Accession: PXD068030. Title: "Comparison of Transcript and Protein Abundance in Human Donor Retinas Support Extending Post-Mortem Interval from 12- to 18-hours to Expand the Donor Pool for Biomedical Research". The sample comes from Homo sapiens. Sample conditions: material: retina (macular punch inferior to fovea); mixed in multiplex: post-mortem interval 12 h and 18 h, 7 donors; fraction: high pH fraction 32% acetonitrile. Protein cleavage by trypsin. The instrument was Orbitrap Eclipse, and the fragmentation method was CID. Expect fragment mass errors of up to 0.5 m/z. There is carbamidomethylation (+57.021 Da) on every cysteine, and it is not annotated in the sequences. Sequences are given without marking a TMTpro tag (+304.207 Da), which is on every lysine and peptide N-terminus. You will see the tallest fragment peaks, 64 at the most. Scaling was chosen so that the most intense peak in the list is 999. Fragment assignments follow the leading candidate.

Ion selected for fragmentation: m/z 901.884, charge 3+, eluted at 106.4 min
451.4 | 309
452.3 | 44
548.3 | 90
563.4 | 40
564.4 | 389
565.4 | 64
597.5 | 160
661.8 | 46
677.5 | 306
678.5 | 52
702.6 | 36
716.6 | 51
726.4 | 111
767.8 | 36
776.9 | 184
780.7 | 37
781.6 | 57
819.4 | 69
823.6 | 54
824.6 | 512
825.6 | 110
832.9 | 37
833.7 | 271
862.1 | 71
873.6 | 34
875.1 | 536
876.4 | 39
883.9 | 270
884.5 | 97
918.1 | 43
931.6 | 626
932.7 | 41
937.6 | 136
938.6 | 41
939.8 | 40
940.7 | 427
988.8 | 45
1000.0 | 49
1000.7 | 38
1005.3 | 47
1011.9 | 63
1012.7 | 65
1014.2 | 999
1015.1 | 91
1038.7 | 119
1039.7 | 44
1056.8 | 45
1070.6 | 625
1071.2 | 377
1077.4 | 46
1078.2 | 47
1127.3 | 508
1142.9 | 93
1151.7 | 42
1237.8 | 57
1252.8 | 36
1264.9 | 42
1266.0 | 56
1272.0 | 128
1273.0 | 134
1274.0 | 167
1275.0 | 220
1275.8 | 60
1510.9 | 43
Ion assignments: 451.4 = y_1, 452.3 = y_1 isotope, 564.4 = y_2, 565.4 = y_2 isotope, 597.5 = b_5^2+, 677.5 = y_3, 678.5 = y_3 isotope, 726.4 = b_7^2+, 776.9 = b_8^2+, 824.6 = y_4, 825.6 = y_4 isotope, 833.7 = b_9^2+, 875.1 = b_10-H2O^2+, 883.9 = b_10^2+, 931.6 = b_11-H2O^2+, 937.6 = y_5, 938.6 = y_5 isotope, 940.7 = b_11^2+, 1014.2 = b_12^2+, 1038.7 = y_6, 1039.7 = y_6 isotope, 1070.6 = b_13^2+, 1127.3 = b_14^2+, 1142.9 = y_14^2+, 1151.7 = y_7, 1252.8 = y_8, 1510.9 = y_10
Best match: DILKDEETLTLFLIK, secure, 99%
Theoretical neutral mass: 2702.6292 Da; Share of listed intensity explained: 72%; Protein: Retinal-specific phospholipid-transporting ATPase ABCA4 (ABCA4, P78363)